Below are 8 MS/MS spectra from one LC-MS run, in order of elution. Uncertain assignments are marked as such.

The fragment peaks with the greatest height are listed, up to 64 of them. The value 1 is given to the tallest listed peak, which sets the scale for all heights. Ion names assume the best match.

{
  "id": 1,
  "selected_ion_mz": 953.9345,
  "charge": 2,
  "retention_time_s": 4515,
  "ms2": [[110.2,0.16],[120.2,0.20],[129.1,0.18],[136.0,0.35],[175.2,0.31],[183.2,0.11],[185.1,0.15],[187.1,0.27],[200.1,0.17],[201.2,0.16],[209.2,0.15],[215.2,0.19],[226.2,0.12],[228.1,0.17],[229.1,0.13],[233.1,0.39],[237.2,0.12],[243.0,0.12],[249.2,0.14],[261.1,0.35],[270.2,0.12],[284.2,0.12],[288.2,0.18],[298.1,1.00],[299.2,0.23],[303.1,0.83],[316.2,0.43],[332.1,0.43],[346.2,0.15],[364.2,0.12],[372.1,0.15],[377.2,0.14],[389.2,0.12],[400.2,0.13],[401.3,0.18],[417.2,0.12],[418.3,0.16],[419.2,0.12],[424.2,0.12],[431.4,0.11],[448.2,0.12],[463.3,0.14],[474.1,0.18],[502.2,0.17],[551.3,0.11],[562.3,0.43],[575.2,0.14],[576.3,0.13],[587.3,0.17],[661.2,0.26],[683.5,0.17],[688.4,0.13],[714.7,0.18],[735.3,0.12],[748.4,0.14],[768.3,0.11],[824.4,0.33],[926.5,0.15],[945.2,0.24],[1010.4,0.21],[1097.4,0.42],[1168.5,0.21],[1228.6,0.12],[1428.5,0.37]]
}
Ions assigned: 298.1 [b3-H2O]; 303.1 [y3]; 562.3 [y6]; 316.2 [b3]; 1097.4 [y10]; 1428.5 [y13]; 136.0 [imm Y]; 824.4 [y8]; 175.2 [y1]; 661.2 [y7]; 1168.5 [y11]; 1010.4 [y9]; 288.2 [a3]; 228.1 [y2-H2O]; 418.3 [y4]; 185.1 [b2-H2O]; 400.2 [y4-H2O]; 1228.6 [b10-H2O]
Sequence: DSIYPYASWYVGSN(+0.98)GAR
How sure: highly likely, 95%
Competing matches: -
Monoisotopic mass: 1905.8533 Da
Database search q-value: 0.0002
Taxon: Salmonella phage

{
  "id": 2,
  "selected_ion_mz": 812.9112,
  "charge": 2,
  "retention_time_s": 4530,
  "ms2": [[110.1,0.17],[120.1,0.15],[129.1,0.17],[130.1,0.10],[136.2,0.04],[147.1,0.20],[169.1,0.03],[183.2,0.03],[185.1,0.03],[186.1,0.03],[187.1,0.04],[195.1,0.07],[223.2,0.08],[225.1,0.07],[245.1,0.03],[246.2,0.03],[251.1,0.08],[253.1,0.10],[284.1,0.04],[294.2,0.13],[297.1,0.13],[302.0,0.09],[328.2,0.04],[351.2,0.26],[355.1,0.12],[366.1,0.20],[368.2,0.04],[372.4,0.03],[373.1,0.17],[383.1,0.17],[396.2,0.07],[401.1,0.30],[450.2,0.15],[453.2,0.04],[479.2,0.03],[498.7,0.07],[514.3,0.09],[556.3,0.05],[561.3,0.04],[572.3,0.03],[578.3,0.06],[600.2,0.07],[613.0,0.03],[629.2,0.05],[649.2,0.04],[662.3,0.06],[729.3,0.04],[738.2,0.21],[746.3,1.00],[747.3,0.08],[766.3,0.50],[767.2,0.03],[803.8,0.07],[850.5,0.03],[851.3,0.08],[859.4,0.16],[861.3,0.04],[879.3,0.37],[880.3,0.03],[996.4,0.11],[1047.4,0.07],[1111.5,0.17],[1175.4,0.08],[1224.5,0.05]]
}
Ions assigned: 746.3 [y7]; 766.3 [b7]; 879.3 [b8]; 401.1 [b4]; 351.2 [y3]; 738.2 [a7]; 147.1 [y1]; 129.1 [y1-H2O]; 373.1 [a4]; 110.1 [imm H]; 383.1 [b4-H2O]; 1111.5 [y10]; 859.4 [y8]; 120.1 [imm F]; 450.2 [y4]; 294.2 [y2]; 996.4 [y9]; 302.0 [b3]; 514.3 [b5]; 747.3 [y7 M+1]; 1175.4 [b11]; 1047.4 [b10]; 498.7 [y9^2]; 662.3 [y12^2]; 578.3 [y5]; 629.2 [b6]; 556.3 [y10^2]; 861.3 [b8-H2O]; 561.3 [y5-NH3]; 284.1 [b3-H2O]; 649.2 [y6]; 729.3 [y7-NH3]; 767.2 [b7 M+1]; 880.3 [b8 M+1]; 613.0 [y11^2]
Sequence: C(+39.99)GTVIDHIPAQVGFK
How sure: more likely than not, 70%
Competing matches: something unlisted (less likely, 30%)

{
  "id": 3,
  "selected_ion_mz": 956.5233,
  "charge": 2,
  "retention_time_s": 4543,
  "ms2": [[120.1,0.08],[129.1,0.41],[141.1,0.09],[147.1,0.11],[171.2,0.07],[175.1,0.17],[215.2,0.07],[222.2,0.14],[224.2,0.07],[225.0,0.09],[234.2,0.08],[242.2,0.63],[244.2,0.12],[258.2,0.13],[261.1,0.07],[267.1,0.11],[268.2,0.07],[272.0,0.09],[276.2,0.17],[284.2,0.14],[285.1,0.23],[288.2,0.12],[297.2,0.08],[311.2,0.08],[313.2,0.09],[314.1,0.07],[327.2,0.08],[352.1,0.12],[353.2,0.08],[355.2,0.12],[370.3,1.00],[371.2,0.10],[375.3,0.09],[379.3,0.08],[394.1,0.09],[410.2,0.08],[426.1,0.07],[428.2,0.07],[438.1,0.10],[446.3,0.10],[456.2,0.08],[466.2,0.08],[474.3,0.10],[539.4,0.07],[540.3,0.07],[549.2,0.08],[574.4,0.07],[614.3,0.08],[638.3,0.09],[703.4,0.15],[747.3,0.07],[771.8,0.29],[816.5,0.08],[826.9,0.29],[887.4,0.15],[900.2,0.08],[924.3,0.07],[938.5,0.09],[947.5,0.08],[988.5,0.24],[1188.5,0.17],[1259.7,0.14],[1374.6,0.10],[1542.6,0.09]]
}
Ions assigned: 370.3 [b3]; 242.2 [b2]; 129.1 [y1-H2O]; 826.9 [y16-H2O^2]; 771.8 [y15^2]; 988.5 [y9]; 1188.5 [y11]; 276.2 [y2]; 887.4 [y8]; 703.4 [y6]; 1259.7 [y12]; 258.2 [y2-H2O]; 352.1 [b3-H2O]; 147.1 [y1]; 1374.6 [y13]; 446.3 [y4]; 371.2 [b3 M+1]; 225.0 [b2-NH3]; 375.3 [y3]; 947.5 [parent-H2O^2]; 816.5 [y7]; 900.2 [y17^2]; 574.4 [y5]; 428.2 [y4-H2O]; 224.2 [b2-H2O]
Sequence: LKQPAN(+0.98)ATVTAIEQAVEK
How sure: highly likely, 90%
Competing matches: LKQ(+0.98)PANATVTAIEQAVEK (less likely, 5%)
The site of the modification is ambiguous.
Monoisotopic mass: 1911.0313 Da
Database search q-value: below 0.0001

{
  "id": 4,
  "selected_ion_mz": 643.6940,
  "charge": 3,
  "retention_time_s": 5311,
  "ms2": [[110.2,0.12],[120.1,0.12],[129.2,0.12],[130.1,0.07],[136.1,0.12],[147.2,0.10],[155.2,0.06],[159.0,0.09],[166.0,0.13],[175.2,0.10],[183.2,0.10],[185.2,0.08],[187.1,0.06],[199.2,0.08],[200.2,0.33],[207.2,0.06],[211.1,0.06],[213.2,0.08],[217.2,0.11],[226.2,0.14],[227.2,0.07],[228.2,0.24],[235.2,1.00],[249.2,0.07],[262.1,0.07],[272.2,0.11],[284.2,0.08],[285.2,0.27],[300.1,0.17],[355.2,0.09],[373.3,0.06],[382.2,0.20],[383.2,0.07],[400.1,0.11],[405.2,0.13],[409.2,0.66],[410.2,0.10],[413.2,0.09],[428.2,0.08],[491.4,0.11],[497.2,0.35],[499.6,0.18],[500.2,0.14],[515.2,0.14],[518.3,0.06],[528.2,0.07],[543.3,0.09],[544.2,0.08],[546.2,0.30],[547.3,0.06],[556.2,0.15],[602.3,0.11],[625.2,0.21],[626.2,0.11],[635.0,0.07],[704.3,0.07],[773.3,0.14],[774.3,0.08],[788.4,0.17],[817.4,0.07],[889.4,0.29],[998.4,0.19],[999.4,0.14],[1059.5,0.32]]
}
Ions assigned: 409.2 [b6^2]; 998.4 [y9]; 499.6 [y9^2]; 556.2 [y10^2]; 999.4 [y9 M+1]; 773.3 [y7]; 405.2 [b3]; 136.1 [imm Y]; 272.2 [y2]; 175.2 [y1]; 543.3 [y5]; 159.0 [imm W]; 355.2 [y3-H2O]; 774.3 [y7 M+1]; 817.4 [b6]; 704.3 [b5]; 249.2 [a2]; 373.3 [y3]; 518.3 [b4]; 187.1 [y3^2]
Sequence: LYQIWIIPQETGITPR at M+1
How sure: almost certain, 99%
Competing matches: -
Monoisotopic mass: 1927.0567 Da
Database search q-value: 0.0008

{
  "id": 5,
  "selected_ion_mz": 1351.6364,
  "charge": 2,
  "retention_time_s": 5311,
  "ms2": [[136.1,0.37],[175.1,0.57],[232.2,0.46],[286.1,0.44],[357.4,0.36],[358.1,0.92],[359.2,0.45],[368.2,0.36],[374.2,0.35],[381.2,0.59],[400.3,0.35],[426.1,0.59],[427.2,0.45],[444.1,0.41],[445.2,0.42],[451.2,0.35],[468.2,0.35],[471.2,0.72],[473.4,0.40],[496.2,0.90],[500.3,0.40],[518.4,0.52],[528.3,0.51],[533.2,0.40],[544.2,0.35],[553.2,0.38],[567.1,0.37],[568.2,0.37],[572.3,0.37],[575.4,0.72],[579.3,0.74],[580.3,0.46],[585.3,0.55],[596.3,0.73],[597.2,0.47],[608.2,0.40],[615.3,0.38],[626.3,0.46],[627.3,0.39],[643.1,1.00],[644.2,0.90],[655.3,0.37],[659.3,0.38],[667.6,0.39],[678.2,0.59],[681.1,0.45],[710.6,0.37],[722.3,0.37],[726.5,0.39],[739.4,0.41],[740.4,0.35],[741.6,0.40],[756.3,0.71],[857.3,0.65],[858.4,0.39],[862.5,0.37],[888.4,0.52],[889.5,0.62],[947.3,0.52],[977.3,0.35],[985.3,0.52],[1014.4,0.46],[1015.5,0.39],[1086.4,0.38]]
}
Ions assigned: 643.1 [y5]; 358.1 [b4]; 496.2 [y4]; 471.2 [b5]; 756.3 [y6]; 857.3 [y7]; 381.2 [y3]; 585.3 [b6]; 985.3 [y8]; 858.4 [y7 M+1]; 1086.4 [y9 or b11-NH3]; 568.2 [b6-NH3]
Sequence: DANGINSNETSASLQLTQTLFDM(+15.99)SK at M+1
How sure: highly likely, 90%
Competing matches: -
Monoisotopic mass: 2700.2549 Da
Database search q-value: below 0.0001

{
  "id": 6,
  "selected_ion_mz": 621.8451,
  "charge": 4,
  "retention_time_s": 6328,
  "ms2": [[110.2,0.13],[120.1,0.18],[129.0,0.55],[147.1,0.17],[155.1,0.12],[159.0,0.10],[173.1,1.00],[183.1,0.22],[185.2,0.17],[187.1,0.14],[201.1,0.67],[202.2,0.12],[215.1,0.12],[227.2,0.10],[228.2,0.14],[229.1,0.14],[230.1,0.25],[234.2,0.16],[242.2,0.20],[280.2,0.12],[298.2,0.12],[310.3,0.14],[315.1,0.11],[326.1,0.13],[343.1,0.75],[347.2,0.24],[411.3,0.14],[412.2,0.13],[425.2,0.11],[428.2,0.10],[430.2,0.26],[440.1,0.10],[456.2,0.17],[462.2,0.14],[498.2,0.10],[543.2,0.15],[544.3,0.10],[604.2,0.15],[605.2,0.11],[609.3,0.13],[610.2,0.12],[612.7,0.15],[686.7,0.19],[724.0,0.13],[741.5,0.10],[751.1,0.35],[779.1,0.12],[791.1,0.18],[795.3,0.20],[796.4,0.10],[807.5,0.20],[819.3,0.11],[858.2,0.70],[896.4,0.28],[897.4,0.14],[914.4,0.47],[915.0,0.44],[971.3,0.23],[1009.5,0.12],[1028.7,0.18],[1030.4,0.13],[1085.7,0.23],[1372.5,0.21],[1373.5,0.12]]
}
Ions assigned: 173.1 [a2]; 858.2 [y14^2]; 201.1 [b2]; 129.0 [y1-H2O]; 914.4 [y15^2]; 751.1 [y12^2]; 896.4 [y7]; 347.2 [y3]; 1085.7 [y18^2]; 971.3 [y16^2]; 183.1 [b2-H2O]; 795.3 [y6]; 807.5 [y13^2]; 1028.7 [y17^2]; 120.1 [imm F]; 147.1 [y1]; 234.2 [y2]; 543.2 [b5]; 462.2 [y4]; 897.4 [y7 M+1]; 411.3 [b4-NH3]; 110.2 [imm H]; 609.3 [y5]; 1009.5 [y8]; 428.2 [b4]; 159.0 [imm W]; 796.4 [y6 M+1]
Sequence: LSLNDIITLKPEHLTWFDLSK at M+1
How sure: almost certain, 99%
Competing matches: -
Monoisotopic mass: 2482.3472 Da
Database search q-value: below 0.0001
Taxon: Salmonella phage

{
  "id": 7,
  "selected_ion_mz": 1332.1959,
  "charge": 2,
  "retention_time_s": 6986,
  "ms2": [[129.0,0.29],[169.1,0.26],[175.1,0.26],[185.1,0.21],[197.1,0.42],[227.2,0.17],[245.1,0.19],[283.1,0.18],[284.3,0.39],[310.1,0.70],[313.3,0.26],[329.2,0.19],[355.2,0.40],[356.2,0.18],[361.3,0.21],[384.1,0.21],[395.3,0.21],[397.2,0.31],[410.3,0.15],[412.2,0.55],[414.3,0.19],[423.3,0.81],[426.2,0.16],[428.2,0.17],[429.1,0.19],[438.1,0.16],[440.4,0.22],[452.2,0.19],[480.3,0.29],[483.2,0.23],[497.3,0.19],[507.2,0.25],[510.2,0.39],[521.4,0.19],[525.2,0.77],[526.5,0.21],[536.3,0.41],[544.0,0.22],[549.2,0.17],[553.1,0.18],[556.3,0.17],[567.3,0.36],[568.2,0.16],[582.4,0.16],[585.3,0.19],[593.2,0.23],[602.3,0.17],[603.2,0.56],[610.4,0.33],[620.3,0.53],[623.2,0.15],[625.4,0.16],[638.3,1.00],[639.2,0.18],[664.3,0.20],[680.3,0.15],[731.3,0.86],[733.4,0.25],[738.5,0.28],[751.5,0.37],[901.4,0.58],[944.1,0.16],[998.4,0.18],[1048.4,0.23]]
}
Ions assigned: 638.3 [b7]; 731.3 [y7]; 525.2 [b6]; 901.4 [y9]; 603.2 [y6]; 412.2 [b5]; 620.3 [b7-H2O]; 751.5 [b8]; 610.4 [a7]; 129.0 [b2]; 733.4 [b8-H2O]; 507.2 [b6-H2O]; 1048.4 [y10]; 384.1 [a5]; 497.3 [a6]; 639.2 [b7 M+1]
Sequence: GASPVLLISDTGFDELFGLKPSVATE
How sure: highly likely, 90%
Competing matches: -
Monoisotopic mass: 2662.3742 Da
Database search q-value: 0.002
Taxon: Salmonella phage

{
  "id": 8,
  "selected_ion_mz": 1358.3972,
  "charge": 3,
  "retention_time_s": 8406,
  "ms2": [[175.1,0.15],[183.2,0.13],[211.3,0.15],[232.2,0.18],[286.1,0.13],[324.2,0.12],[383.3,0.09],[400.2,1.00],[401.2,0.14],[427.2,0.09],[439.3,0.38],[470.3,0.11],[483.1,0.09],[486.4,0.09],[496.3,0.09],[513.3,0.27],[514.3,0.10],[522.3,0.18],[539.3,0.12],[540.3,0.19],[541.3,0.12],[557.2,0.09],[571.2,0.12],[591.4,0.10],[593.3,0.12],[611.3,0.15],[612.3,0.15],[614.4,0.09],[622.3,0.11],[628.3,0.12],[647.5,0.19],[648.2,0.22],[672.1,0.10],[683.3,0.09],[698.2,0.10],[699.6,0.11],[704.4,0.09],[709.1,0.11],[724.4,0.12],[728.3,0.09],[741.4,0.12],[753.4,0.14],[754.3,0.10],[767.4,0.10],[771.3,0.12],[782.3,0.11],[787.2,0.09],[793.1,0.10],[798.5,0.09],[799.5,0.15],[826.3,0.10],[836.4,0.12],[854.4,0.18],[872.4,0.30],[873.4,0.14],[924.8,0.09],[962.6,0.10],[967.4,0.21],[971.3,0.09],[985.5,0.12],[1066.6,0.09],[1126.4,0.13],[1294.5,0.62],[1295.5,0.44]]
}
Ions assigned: 400.2 [y4]; 1294.5 [y13]; 1295.5 [y13 M+1]; 872.4 [b9]; 513.3 [y5]; 232.2 [y2]; 854.4 [b9-H2O]; 612.3 [y6]; 175.1 [y1]; 401.2 [y4 M+1]; 873.4 [b9 M+1]; 753.4 [b8-H2O]; 1126.4 [y11]; 771.3 [b8]; 985.5 [b10]; 571.2 [b6]; 514.3 [y5 M+1]; 962.6 [b20-H2O^2]; 704.4 [y14^2]
Sequence: ITALGDTVTIQALSDNGASLLPLLDTALPAGVENDVLPAGR at M+1
How sure: highly likely, 90%
Competing matches: -
Monoisotopic mass: 4071.1740 Da

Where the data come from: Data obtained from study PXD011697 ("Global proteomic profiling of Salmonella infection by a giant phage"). The origin of the sample is Salmonella phage SPN3US. Cleaved with trypsin. Instrument of acquisition: Orbitrap Fusion Lumos. Expect fragment mass errors of up to 0.5 m/z.